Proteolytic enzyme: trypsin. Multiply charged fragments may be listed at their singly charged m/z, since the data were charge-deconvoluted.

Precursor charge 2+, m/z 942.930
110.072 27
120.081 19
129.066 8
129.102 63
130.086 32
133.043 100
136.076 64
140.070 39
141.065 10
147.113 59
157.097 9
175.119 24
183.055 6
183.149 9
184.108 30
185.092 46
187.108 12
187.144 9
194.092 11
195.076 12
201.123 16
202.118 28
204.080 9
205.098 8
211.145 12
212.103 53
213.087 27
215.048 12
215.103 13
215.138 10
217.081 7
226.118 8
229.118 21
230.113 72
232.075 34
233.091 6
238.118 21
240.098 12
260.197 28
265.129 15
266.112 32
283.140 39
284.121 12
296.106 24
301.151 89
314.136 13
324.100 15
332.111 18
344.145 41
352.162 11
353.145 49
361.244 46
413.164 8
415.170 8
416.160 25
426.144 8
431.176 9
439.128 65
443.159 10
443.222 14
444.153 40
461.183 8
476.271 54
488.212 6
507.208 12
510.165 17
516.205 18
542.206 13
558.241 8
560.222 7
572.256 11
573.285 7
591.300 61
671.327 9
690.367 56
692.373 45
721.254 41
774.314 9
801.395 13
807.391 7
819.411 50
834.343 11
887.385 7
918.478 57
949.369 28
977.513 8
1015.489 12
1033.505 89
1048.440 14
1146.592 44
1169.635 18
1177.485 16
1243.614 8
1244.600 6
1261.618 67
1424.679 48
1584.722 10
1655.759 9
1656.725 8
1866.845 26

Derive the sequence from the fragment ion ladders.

The 2+ precursor at m/z 942.930 corresponds to a neutral mass of 1883.845 Da.

y series | from C-terminus | start H2O + H+ (19.018):
y1 147.113: +128.095 = K
y2 260.197: +113.084 = L/I
y3 361.244: +101.047 = T
y4 476.271: +115.027 = D
y5 591.300: +115.029 = D
y6 690.367: +99.067 = V
y7 819.411: +129.044 = E
y8 918.478: +99.067 = V
y9 1033.505: +115.027 = D
y10 1146.592: +113.087 = L/I
y11 1261.618: +115.026 = D
y12 1424.679: +163.061 = Y
y13 1584.722: +160.043 = C(+57.02)
y14 1655.759: +71.037 = A
From the last y ion to the whole peptide (MH+): 229.09 = possibly Q + T

Stepping through the b ions from the N-terminus, beginning from a proton (1.007):
b2 230.113: +229.106 = possibly Q + T
b3 301.151: +71.038 = A
b4 461.183: +160.032 = C(+57.02)

Reading, N- to C-terminus: <229.106>AC[Carbamidomethyl]YDLDVEVDDTLK (unresolved stretches are given as masses). L = Leu or Ile.

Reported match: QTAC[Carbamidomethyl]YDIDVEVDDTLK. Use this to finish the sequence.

The gap of 229.106 is QT, calculated 229.106.
Peptide mass: 1883.846 Da (calculated).

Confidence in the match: 99%
Fragment assignments: {"y1": 147.113, "y2": 260.197, "y3": 361.244, "y4": 476.271, "y5": 591.300, "y6": 690.367, "y7": 819.411, "y8": 918.478, "y9": 1033.505, "y10": 1146.592, "y11": 1261.618, "y12": 1424.679, "y13": 1584.722, "y14": 1655.759, "b2": 230.113, "b3": 301.151, "b4": 461.183, "y1-H2O": 129.102, "y1-NH3": 130.086, "y5-H2O": 573.285, "y7-H2O": 801.395, "y9-H2O": 1015.489, "y11-H2O": 1243.614, "y11-NH3": 1244.600, "b2-H2O": 212.103, "b2-NH3": 213.087, "b3-H2O": 283.140, "b3-NH3": 284.121, "b4-NH3": 444.153, "b6-H2O": 721.254, "b7-H2O": 834.343, "b8-H2O": 949.369, "b9-H2O": 1048.440, "b10-H2O": 1177.485, "a2": 202.118, "int(DV-CO)": 187.108, "int(TL-CO)": 187.144, "int(DI-CO)": 201.123, "int(AC[Carbamidomethyl]-CO)": 204.080, "int(DV)": 215.103, "int(TL)": 215.138, "int(DT)": 217.081, "int(DI)": 229.118, "int(AC[Carbamidomethyl])": 232.075, "int(C[Carbamidomethyl]Y-CO)": 296.106, "int(C[Carbamidomethyl]Y)": 324.100, "int(DDT)": 332.111, "int(DID)": 344.145, "int(VDDT)": 431.176, "int(C[Carbamidomethyl]YD)": 439.128, "int(YDID)": 507.208, "int(AC[Carbamidomethyl]YD)": 510.165, "immonium C(cam)": 133.043, "immonium Y": 136.076}